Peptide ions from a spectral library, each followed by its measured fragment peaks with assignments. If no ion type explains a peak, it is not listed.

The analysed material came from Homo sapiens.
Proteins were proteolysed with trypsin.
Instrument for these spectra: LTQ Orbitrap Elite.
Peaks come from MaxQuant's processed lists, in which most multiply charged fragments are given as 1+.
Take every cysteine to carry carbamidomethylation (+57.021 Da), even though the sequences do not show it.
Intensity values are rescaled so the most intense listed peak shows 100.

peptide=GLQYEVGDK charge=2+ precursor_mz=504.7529
129.102 26 y1-H2O+
130.087 8 y1-NH3+
136.076 42 immonium Y
143.118 100 a2+
147.114 12 y1+
171.113 27 b2+
262.141 10 y2+
299.175 10 b3+
319.164 31 y3+
410.694 35 y7-H2O++
418.230 21 y4+
547.272 11 y5+
710.333 60 y6+
820.386 12 y7-H2O+
821.369 46 y7-NH3+
838.397 32 y7+
Probability correct: 99%